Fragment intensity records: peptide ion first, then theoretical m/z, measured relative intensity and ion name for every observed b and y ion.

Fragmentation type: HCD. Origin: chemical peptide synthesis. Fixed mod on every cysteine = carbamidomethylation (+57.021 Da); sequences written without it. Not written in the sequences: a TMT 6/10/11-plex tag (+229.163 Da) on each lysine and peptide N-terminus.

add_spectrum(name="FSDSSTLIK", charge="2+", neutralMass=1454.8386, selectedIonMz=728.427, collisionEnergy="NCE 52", mz_array=np.array([376.2757, 377.2386, 464.2707, 489.3598, 579.2976, 602.4438, 666.3297, 753.3616, 854.4093]), intensity_array=np.array([619, 529, 260, 210, 999, 70, 310, 280, 90]), assignment=["y1", "b1", "b2", "y2", "b3", "y3", "b4", "b5", "b6"])

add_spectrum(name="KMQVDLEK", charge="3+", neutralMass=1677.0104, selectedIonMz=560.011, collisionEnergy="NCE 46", mz_array=np.array([294.2177, 359.7379, 376.2757, 423.7672, 505.3183, 530.8149, 587.4281, 618.4024, 651.8782, 718.4686, 733.4293, 832.4977, 846.5272, 960.5563, 1060.6226, 1091.5968]), intensity_array=np.array([300, 200, 649, 460, 310, 999, 230, 430, 40, 100, 240, 130, 110, 60, 180, 90]), assignment=["b1^2+", "b2^2+", "y1", "b3^2+", "y2", "b5^2+", "b1", "y3", "b7^2+", "b2", "y4", "y5", "b3", "y6", "b5", "y7"])

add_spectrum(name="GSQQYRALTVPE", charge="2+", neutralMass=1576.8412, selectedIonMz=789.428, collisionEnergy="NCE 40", mz_array=np.array([148.0604, 245.1132, 287.1917, 344.1816, 374.2237, 475.2563, 502.2823, 510.7748, 567.3169, 602.8196, 617.8407, 630.3409, 667.3749, 715.9013, 785.4516, 793.4042, 948.5149, 949.5053, 1076.5735, 1133.6265, 1234.6742, 1291.6641, 1333.7426]), intensity_array=np.array([20, 999, 70, 20, 70, 180, 190, 70, 120, 10, 310, 250, 90, 10, 10, 70, 20, 30, 20, 10, 40, 20, 10]), assignment=["y1", "y2", "b1", "y3", "b2", "b6^2+", "b3", "b7^2+", "b8^2+", "y10^2+", "b9^2+", "b4", "b10^2+", "b11^2+", "y7", "b5", "y8", "b6", "y9", "b8", "b9", "y11", "b10"])

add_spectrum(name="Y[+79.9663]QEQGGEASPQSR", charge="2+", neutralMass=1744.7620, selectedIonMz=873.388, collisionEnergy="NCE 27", mz_array=np.array([175.1190, 262.1510, 473.1999, 487.2623, 574.2944, 601.2584, 645.3315, 730.3010, 831.3955, 858.3596, 888.4170, 915.3811, 972.4025, 1016.4756, 1101.4452, 1172.4823, 1259.5143, 1484.6256]), intensity_array=np.array([280, 330, 260, 999, 400, 150, 480, 370, 110, 539, 310, 240, 160, 250, 400, 260, 430, 120]), assignment=["y1", "y2", "b1", "y4", "y5", "b2", "y6", "b3", "y8", "b4", "y9", "b5", "b6", "y10", "b7", "b8", "b9", "b11"])

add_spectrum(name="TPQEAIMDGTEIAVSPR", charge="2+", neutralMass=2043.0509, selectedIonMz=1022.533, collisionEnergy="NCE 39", mz_array=np.array([175.1190, 272.1717, 331.2179, 359.2037, 458.2722, 529.3093, 556.3292, 642.3933, 685.3718, 756.4089, 771.4359, 857.4274, 869.4930, 872.4836, 929.5051, 1000.5335, 1044.5320, 1115.5604, 1175.5725, 1273.6295, 1288.6566, 1359.6937, 1402.6721, 1488.7363, 1616.7948, 1713.8477]), intensity_array=np.array([80, 170, 839, 130, 60, 110, 120, 210, 200, 240, 30, 40, 180, 20, 999, 140, 140, 120, 300, 20, 120, 170, 60, 90, 30, 240]), assignment=["y1", "y2", "b1", "y3", "y4", "y5", "b3", "y6", "b4", "b5", "y7", "y16^2+", "b6", "y8", "y9", "b7", "y10", "b8", "y11", "b10", "y12", "y13", "b11", "y14", "y15", "y16"])

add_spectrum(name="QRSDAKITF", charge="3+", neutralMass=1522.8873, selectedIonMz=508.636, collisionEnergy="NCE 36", mz_array=np.array([120.0811, 166.0863, 257.6686, 267.1339, 301.1846, 358.2288, 358.6981, 394.2166, 572.8456, 583.8402, 601.3619, 629.3876, 716.3889, 737.4759, 787.4260, 808.5130, 923.5400, 1010.5720]), intensity_array=np.array([350, 250, 90, 180, 40, 40, 999, 30, 150, 40, 180, 30, 80, 80, 140, 390, 30, 70]), assignment=["immonium F", "y1", "b2^2+", "y2", "b3^2+", "b1", "b4^2+", "b5^2+", "b6^2+", "y8^2+", "b3", "b7^2+", "b4", "y4", "b5", "y5", "y6", "y7"])

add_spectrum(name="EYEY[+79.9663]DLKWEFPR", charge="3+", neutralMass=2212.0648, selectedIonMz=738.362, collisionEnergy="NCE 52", mz_array=np.array([175.1190, 210.1237, 272.1717, 359.2128, 419.2401, 522.2761, 548.2827, 602.8557, 651.3187, 734.3621, 740.3623, 894.3484, 1009.3753, 1122.4594]), intensity_array=np.array([849, 40, 569, 999, 360, 300, 90, 20, 340, 100, 20, 40, 190, 20]), assignment=["y1", "y3^2+", "y2", "b1", "y3", "b2", "y4", "y7^2+", "b3", "y5", "b7^2+", "b4", "b5", "b6"])

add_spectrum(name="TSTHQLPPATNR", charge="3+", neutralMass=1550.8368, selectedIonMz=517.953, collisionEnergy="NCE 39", mz_array=np.array([175.1190, 279.6534, 289.1619, 328.1797, 328.6819, 390.2096, 392.7112, 418.2499, 449.2532, 461.2467, 519.2976, 558.2994, 611.3204, 655.3522, 656.3565, 768.4363, 784.4151, 896.4948, 897.4991]), intensity_array=np.array([130, 110, 10, 350, 250, 30, 799, 50, 80, 80, 60, 500, 30, 999, 679, 150, 110, 30, 60]), assignment=["y1", "y5^2+", "y2", "y6^2+", "b4^2+", "y3", "b5^2+", "b2", "b6^2+", "y4", "b3", "y5", "y11^2+", "y6", "b4", "y7", "b5", "y8", "b6"])

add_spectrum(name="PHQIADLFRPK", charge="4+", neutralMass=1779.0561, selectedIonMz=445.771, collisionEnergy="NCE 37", mz_array=np.array([232.6446, 237.1679, 296.6739, 315.2184, 327.2230, 353.2159, 376.2757, 388.7527, 445.2947, 446.2479, 464.2819, 473.3285, 502.8082, 538.3267, 592.3405, 594.8687, 658.8980, 776.4980, 889.5821, 891.4886, 1004.6090, 1075.6461]), intensity_array=np.array([220, 40, 559, 30, 50, 40, 100, 90, 759, 120, 919, 569, 350, 999, 220, 539, 120, 20, 10, 10, 20, 30]), assignment=["b2^2+", "y2^2+", "b3^2+", "y3^2+", "b1", "b4^2+", "y1", "y4^2+", "y5^2+", "b6^2+", "b2", "y2", "y6^2+", "y7^2+", "b3", "y8^2+", "y9^2+", "y4", "y5", "b6", "y6", "y7"])

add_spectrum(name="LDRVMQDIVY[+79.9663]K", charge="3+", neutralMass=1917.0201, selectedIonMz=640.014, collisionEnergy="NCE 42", mz_array=np.array([307.6948, 343.2543, 357.2290, 359.6906, 376.2757, 416.2326, 422.7492, 458.2812, 486.7785, 544.2920, 600.8340, 614.3823, 619.3054, 650.3682, 713.4507, 718.3738, 730.8803, 771.8831, 831.4579, 844.4912, 946.4848, 1087.5768, 1200.6608, 1205.5839, 1299.7292]), intensity_array=np.array([170, 50, 20, 50, 230, 10, 40, 130, 80, 999, 150, 20, 240, 100, 10, 170, 30, 20, 130, 20, 30, 100, 20, 10, 10]), assignment=["b3^2+", "b1", "b4^2+", "y3^2+", "y1", "y4^2+", "b5^2+", "b2", "b6^2+", "b7^2+", "b8^2+", "b3", "y2", "b9^2+", "b4", "y3", "y9^2+", "b10^2+", "y4", "b5", "y5", "b7", "b8", "y7", "b9"])

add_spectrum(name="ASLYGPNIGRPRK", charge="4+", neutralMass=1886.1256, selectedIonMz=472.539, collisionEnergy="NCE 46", mz_array=np.array([301.2073, 315.2184, 376.2757, 388.2393, 389.5822, 408.5893, 421.7797, 478.3218, 501.3234, 535.3432, 583.8696, 629.4296, 664.3867, 678.3853, 693.9120, 721.4082, 750.4540, 932.5039]), intensity_array=np.array([320, 30, 200, 999, 30, 20, 30, 30, 599, 60, 30, 40, 120, 20, 20, 120, 20, 10]), assignment=["b1", "y3^2+", "y1", "b2", "y8^3+", "y9^3+", "y5^2+", "y6^2+", "b3", "y7^2+", "y8^2+", "y3", "b4", "b11^2+", "y10^2+", "b5", "y11^2+", "b7"])

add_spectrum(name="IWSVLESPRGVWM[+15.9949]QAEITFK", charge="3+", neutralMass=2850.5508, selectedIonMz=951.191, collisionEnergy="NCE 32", mz_array=np.array([343.2543, 376.2757, 523.3442, 529.3336, 616.3656, 624.3918, 649.3770, 715.4340, 737.4759, 820.4615, 828.5181, 866.5185, 893.9792, 937.5556, 948.0060, 957.5607, 1012.5273, 1044.5928, 1065.6141, 1069.0693, 1114.5905, 1118.6035, 1162.1195, 1255.1592]), intensity_array=np.array([999, 595, 258, 303, 191, 449, 101, 225, 258, 79, 213, 157, 112, 146, 292, 337, 123, 168, 67, 135, 123, 79, 101, 236]), assignment=["b1", "y1", "y2", "b2", "b3", "y3", "b9^2+", "b4", "y4", "b12^2+", "b5", "y5", "b13^2+", "y6", "y14^2+", "b6", "y15^2+", "b7", "y7", "y16^2+", "b17^2+", "y17^2+", "y18^2+", "y19^2+"])